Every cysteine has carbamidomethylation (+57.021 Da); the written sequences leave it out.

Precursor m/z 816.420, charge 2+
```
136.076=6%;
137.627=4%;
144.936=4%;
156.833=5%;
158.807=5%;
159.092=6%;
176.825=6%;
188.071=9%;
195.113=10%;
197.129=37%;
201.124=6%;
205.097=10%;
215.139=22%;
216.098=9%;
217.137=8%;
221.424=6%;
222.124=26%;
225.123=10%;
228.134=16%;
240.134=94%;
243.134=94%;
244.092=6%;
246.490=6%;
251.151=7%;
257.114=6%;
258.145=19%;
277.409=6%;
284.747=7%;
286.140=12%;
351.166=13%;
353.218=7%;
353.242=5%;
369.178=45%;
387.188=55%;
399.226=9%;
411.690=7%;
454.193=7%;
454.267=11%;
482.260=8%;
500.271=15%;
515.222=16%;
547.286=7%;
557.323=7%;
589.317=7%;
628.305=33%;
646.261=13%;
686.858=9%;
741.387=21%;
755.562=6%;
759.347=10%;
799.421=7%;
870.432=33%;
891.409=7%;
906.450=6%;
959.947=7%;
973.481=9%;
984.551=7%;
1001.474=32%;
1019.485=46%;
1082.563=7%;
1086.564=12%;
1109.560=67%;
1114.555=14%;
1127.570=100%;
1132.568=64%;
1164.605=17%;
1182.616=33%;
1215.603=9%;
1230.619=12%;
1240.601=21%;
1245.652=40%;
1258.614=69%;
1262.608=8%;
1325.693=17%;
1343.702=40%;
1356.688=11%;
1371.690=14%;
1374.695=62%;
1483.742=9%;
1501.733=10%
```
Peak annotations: 1019.485 y8, 1132.568 y9, 1245.652 y10, 1374.695 y11, 258.145 b2, 387.188 b3, 500.271 b4, 1127.570 b9, 1258.614 b10, 1371.690 b11, 243.134 y2-H2O, 1001.474 y8-H2O, 1114.555 y9-H2O, 1356.688 y11-H2O, 240.134 b2-H2O, 369.178 b3-H2O, 482.260 b4-H2O, 1109.560 b9-H2O, 1240.601 b10-H2O, 1230.619 a10, 1343.702 a11, 228.134 internal LN, 515.222 internal NRED
Candidates, best first:
  EKEILNREDMIEL | confident, 99%
Modifications: none | Formula: C69H118N18O25S | Share of listed intensity explained: 61% | Bonds covered: 7 of 12 | Protein match: AFG3-like protein spg-7 (spg-7, Q9N3T5) | Residues: 717-729 | Precursor neutral mass: 1630.825 Da

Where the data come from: The specimen is from Caenorhabditis elegans. Conditions of this sample: strain: syp-4::ha(ie29); gfp::cosa-1(meIs8); genotype: HA-tagged SYP-4, GFP-tagged COSA-1; material: meiotic nuclei from germline; time: young adult (48 hours after L1); medium: peptone-enriched nematode growth medium with E. coli OP50; treatment: bait: anti-HA antibody (SYP-4::HA); extract: anti-HA immunoprecipitation, in-gel digestion. The digesting enzyme was chymotrypsin.